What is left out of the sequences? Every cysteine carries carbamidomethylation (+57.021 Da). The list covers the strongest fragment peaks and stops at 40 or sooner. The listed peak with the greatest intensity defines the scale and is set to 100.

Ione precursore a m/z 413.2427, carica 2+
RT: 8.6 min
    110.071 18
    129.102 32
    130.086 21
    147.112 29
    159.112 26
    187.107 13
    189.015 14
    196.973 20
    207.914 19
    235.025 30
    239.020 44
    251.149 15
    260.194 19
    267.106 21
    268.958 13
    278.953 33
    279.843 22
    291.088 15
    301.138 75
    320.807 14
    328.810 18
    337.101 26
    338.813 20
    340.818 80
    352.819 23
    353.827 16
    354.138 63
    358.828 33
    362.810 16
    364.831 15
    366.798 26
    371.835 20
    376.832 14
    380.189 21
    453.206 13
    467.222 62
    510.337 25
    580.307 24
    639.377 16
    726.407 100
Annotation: 110.07 -> imm. H, 129.10 -> y1-H2O, 130.09 -> y1-NH3, 147.11 -> y1, 159.11 -> a2, 187.11 -> b2, 260.19 -> y2, 354.14 -> internal SEH, 380.19 -> internal EHI, 453.21 -> b4, 467.22 -> internal SEHI, 510.34 -> y4, 639.38 -> y5, 726.41 -> y6
Interpretation: VSEHILK, probability 99%
PTMs: none
Chemical formula: C37H64N10O11
Calculated mass: 824.4756 Da
Explained intensity: 41%
Measured neutral mass: 824.471 Da
Order taken from the database: none

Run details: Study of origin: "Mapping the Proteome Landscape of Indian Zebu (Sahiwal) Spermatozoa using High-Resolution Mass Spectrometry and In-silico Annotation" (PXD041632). Species of origin: Bos taurus. The proteins were cleaved with trypsin. Instrument for these spectra: maXis.